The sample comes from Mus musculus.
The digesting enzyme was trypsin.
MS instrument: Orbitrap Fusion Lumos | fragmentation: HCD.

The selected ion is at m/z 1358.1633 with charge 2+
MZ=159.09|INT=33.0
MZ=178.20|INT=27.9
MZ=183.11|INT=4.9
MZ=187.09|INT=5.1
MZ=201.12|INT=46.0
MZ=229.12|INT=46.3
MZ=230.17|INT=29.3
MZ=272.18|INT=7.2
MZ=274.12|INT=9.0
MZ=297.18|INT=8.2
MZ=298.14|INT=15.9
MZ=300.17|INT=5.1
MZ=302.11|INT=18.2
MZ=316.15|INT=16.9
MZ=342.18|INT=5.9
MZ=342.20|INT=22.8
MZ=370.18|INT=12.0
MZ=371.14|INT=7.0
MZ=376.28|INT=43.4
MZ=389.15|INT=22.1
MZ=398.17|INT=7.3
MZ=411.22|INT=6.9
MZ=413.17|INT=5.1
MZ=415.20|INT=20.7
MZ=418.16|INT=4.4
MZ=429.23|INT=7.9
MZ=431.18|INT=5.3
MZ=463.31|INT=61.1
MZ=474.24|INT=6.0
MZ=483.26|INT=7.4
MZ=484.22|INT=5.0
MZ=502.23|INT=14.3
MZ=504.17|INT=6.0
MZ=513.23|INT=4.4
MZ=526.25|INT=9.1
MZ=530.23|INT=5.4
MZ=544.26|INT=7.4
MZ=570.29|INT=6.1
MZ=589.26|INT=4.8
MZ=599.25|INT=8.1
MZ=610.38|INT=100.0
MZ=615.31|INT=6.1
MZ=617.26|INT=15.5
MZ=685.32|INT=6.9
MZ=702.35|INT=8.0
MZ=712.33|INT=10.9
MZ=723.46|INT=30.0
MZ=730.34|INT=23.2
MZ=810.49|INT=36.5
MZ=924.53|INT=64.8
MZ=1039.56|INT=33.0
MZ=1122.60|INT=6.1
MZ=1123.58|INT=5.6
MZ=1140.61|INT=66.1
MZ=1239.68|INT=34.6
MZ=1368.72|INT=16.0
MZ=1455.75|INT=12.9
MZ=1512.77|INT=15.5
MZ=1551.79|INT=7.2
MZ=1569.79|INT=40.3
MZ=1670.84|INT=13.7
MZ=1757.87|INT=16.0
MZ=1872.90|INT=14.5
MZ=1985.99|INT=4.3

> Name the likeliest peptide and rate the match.
DLLSDWLDSTGGSEVTDNSIFSK[+229.1629]
Certainty: confident
Also possible: none close

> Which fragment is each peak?
159.09 is immonium W | 201.12 is a2 | 229.12 is b2 | 230.17 is whole tag | 272.18 is internal-WL-28 | 274.12 is internal-DW-28 | 298.14 is internal-LSD-18 | 300.17 is internal-WL | 302.11 is internal-DW | 316.15 is internal-LSD | 342.20 is b3 | 371.14 is internal-SDW-18 | 376.28 is y1 | 389.15 is internal-SDW | 411.22 is b4-18 | 415.20 is internal-DWL | 418.16 is internal-TDNS | 429.23 is b4 | 463.31 is y2 | 502.23 is internal-LSDW | 526.25 is b5-18 | 530.23 is internal-DWLD | 544.26 is b5 | 610.38 is y3 | 702.35 is a6 | 712.33 is b6-18 | 723.46 is y4 | 730.34 is b6 | 810.49 is y5 | 924.53 is y6 | 1039.56 is y7 | 1122.60 is y8-18 | 1123.58 is y8-17 | 1140.61 is y8 | 1239.68 is y9 | 1368.72 is y10 | 1455.75 is y11 | 1512.77 is y12 | 1551.79 is y13-18 | 1569.79 is y13 | 1670.84 is y14 | 1757.87 is y15 | 1872.90 is y16 | 1985.99 is y17

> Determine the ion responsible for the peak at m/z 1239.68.
Ion: y9. m/z: 1239.68. Corresponds to the last 9 residues (VTDNSIFSK), charge 1+.

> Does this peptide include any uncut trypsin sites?
No missed cleavages.

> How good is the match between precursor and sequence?
Theoretical m/z 1358.1636; mass error -0.2 ppm.